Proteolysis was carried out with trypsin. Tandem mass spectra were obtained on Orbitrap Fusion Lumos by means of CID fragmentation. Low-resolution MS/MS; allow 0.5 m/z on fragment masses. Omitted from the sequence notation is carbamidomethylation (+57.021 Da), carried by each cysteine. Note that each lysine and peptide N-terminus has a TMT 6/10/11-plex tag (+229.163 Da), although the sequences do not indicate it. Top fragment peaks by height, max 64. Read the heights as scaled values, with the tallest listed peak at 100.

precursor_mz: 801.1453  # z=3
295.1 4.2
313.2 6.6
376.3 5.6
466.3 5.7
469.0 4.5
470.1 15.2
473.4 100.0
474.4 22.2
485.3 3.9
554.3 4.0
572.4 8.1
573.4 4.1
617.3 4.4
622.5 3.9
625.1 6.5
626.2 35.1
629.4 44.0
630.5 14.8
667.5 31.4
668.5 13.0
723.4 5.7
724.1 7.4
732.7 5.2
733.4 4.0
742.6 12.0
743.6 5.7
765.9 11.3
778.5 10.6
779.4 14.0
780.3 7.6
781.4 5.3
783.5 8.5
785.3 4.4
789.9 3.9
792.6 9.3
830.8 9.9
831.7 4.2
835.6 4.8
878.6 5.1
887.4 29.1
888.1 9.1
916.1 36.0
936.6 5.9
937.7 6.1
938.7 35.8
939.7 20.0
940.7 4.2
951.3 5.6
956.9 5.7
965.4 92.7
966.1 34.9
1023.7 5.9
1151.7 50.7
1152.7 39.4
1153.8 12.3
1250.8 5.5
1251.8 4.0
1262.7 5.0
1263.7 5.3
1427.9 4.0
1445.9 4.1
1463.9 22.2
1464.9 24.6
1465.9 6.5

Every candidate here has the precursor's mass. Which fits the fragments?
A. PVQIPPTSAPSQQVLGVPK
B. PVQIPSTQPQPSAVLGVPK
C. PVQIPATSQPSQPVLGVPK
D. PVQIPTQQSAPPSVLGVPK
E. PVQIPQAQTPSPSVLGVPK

Candidate C: PVQIPATSQPSQPVLGVPK.

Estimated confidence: 0.99
Assignments: 376.3 y1, 473.4 y2, 572.4 y3, 629.4 y4, 742.6 y5, 938.7 y7, 470.1 y7++, 1250.8 y10, 626.2 y10++, 554.3 b3, 667.5 b4, 835.6 b6, 936.6 b7, 1023.7 b8, 1151.7 b9, 625.1 b10++, 1463.9 b12, 732.7 b12++, 830.8 b14++, 887.4 b15++, 965.4 b17++, 1445.9 b12-H2O, 723.4 b12-H2O++, 474.4 y2 isotope, 573.4 y3 isotope, 630.5 y4 isotope, 743.6 y5 isotope, 939.7 y7 isotope, 1152.7 b9 isotope, 1251.8 y10 isotope, 1464.9 b12 isotope